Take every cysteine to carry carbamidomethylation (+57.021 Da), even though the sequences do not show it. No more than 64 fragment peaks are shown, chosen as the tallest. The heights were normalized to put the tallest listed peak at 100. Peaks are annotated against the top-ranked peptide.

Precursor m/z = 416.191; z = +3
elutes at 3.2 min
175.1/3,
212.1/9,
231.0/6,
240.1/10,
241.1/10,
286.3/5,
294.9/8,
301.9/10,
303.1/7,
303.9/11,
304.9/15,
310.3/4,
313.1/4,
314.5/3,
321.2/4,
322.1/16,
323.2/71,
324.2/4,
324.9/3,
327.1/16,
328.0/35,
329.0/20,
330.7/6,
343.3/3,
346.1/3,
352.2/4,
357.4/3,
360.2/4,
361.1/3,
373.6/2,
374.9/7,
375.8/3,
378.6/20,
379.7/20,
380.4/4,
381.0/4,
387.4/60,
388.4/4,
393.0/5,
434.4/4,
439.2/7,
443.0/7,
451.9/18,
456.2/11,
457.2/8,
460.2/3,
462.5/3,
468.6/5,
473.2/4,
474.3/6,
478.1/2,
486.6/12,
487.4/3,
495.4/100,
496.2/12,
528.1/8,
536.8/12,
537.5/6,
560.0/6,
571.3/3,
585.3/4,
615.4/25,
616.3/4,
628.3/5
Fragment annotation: 175.1 y1, 323.2 y5^2, 387.4 y6^2, 451.9 y7^2, 495.4 y8^2, 378.6 b7^2, 536.8 b9^2, 240.1 b2-18, 241.1 b2-17, 327.1 b3-18, 456.2 b4-18
Interpretation: QESEQGPCRR
Est. probability: 0.99
Calculated mass: 1245.5520 Da; Bond coverage: 6 of 9; Taxon: Homo sapiens; Measured neutral mass: 1245.551 Da; Order not shown by the fragments: Q1-E2, G6-P7, C8-R9

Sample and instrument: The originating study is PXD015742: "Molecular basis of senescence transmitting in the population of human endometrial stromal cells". organism=Homo sapiens. Recorded for this sample: strain: endometrial stromal cells from menstrual blood; material: conditioned medium (secretome); treatment: sublethal H2O2 oxidative stress (senescent); time: 7 days after oxidative stress; medium: serum-free DMEM/F12, 16 h conditioning. Peptides were produced with trypsin as the protease. Measurements were performed with LTQ Orbitrap Velos as the instrument. MS2 resolution: low (0.5 m/z tolerance).